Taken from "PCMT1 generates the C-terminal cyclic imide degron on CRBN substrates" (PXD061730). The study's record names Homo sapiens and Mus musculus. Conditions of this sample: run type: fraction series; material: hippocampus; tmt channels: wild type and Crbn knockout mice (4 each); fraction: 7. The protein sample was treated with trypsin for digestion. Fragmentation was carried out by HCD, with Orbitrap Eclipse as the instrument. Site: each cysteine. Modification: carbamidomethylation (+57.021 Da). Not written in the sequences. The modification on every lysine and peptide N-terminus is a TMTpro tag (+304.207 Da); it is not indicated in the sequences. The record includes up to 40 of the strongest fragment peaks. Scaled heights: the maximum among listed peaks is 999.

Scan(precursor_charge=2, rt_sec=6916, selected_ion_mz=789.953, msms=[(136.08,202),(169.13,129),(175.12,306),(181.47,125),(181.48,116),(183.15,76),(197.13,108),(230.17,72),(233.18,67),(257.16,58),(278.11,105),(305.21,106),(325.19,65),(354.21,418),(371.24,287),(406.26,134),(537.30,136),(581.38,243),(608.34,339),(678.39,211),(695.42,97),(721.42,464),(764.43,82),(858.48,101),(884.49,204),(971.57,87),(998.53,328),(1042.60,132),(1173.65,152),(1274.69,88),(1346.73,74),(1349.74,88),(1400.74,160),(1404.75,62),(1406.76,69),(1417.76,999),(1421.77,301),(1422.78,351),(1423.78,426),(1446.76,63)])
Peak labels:
136.08	Imm-Y
169.13	internal PV-CO
175.12	y1
197.13	internal PV
257.16	y2-NH3
278.11	internal YN
305.21	intact tag
325.19	internal NPI
354.21	y3-NH3
371.24	y3
406.26	b1
537.30	b2
581.38	y5
608.34	b3
678.39	y6-NH3
695.42	y6
721.42	b4
858.48	y7
884.49	b5
971.57	y8
998.53	b6
1042.60	y9
1173.65	y10
Match: TMALYNPIPVR
Match probability: 99%
PTMs: only the fixed ones | Molecular formula: C66[13C]7H120N16[15N]2O18S | Monoisotopic mass: 1577.8924 Da | Matched intensity: 58% | Backbone bonds with an ion: 8 of 10 | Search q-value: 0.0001 | Precursor neutral mass: 1577.891 Da | Stretches of unproven order: P7-I8, P9-V10